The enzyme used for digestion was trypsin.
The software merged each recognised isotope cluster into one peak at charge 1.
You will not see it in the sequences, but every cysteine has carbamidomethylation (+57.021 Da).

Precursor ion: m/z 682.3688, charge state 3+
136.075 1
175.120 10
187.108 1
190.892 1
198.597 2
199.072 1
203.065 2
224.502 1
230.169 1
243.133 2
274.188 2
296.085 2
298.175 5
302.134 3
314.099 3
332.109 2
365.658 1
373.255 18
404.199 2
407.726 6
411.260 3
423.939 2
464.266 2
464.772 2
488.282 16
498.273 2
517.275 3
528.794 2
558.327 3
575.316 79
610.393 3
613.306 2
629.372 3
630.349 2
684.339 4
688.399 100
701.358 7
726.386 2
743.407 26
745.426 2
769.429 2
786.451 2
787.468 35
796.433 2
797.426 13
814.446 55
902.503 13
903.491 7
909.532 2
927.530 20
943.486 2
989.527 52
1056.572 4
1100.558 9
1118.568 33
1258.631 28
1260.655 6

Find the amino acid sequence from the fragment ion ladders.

The precursor has m/z 682.3688 and charge 3+, which gives a neutral mass of 2044.085 Da.

Stepping through the y ions from the C-terminus, beginning from water plus a proton (19.018):
y1 175.120: +156.102 = R
y2 274.188: +99.068 = V
y3 373.255: +99.067 = V
y4 488.282: +115.027 = D
y5 575.316: +87.034 = S
y6 688.399: +113.083 = L/I
y7 787.468: +99.069 = V
y9 989.527: +202.059 = maybe A + M, or D + S; order not shown
y10 1118.568: +129.041 = E
Going from the last y ion to the whole peptide (MH+): 926.52 = residues not identified by this step

b ladder as read from the N-terminus, with a proton (1.007) as the base:
b 298.175: +297.168 = residues not identified by this step
b 411.260: +113.085 = L/I
b 558.327: +147.067 = F
b 629.372: +71.045 = A
b 743.407: +114.035 = N
b 814.446: +71.039 = A
b 927.530: +113.084 = L/I
b 1056.572: +129.042 = E
b 1258.631: +202.059 = maybe A + M, or D + S; order not shown

Putting the steps together: (297.168 Da)LFANALE(202.059 Da)VLSDVVR. This is not a full sequence. Each L may be isoleucine.

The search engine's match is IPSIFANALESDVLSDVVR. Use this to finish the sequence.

297.168 Da is IPS, whose residues add up to 297.169.
202.059 Da is SD, whose residues add up to 202.059.
Whole peptide: calculated 2044.084 Da, measured 2044.085.

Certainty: confident, 98%
Matched peaks: 175.120 is y1+, 203.065 is SD internal, 243.133 is LE internal, 274.188 is y2+, 298.175 is b3+, 302.134 is SDV internal, 314.099 is ESD-H2O internal, 332.109 is ESD internal, 373.255 is y3+, 411.260 is b4+, 488.282 is y4+, 558.327 is b5+, 575.316 is y5+, 629.372 is b6+, 688.399 is y6+, 726.386 is b7-NH3+, 743.407 is b7+, 786.451 is a8+, 787.468 is y7+, 796.433 is b8-H2O+, 797.426 is b8-NH3+, 814.446 is b8+, 927.530 is b9+, 989.527 is y9+, 1056.572 is b10+, 1100.558 is y10-H2O+, 1118.568 is y10+, 1258.631 is b12+